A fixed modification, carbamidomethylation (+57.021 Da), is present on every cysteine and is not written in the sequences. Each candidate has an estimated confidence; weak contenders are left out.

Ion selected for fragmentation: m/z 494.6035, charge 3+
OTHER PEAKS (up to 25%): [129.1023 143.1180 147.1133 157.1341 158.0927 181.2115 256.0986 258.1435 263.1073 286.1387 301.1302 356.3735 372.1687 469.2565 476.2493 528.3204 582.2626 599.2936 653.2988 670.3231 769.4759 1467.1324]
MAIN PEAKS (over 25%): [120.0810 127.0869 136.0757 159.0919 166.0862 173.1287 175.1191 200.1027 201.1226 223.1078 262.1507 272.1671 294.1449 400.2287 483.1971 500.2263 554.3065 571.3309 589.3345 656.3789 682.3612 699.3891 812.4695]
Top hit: WNAQVALQK(carb)QPR
P(correct): 0.90
Next best: none in contention
Modified residues: carbamylation on K9; Formula: C65H104N22O18; Precursor mass error: -0.8 ppm; Backbone bonds with an ion: 10 of 11; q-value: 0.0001; Protein match: Small ribosomal subunit protein uS14 (rpsN, Q9HWE8); Protein positions: 42-53; Taxon: Pseudomonas aeruginosa; Stretches of unproven order: W1-N2
What each peak is: 158.09 = y1-NH3 | 159.09 = immonium W | 175.12 = y1 | 200.10 = internal AQ | 272.17 = y2 | 301.13 = b2 | 372.17 = b3 | 400.23 = y3 | 483.20 = b4-NH3 | 500.23 = b4 | 554.31 = y4-NH3 | 571.33 = y4 | 582.26 = b5-NH3 | 599.29 = b5 | 653.30 = b6-NH3 | 670.32 = b6 | 682.36 = y5-NH3 | 699.39 = y5 | 812.47 = y6

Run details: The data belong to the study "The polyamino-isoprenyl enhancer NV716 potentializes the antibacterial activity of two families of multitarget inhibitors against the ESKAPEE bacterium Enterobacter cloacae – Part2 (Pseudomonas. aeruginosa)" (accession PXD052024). The sample was prepared from Pseudomonas aeruginosa BWHPSA046. Sample details: strain: PAO1; material: total cell lysate; extract: streptavidin enrichment of desthiobiotin-clicked proteins. Digestion of the proteins employed trypsin. Spectra were acquired on Q Exactive Plus. Peaks come from MaxQuant's processed lists, in which most multiply charged fragments are given as 1+.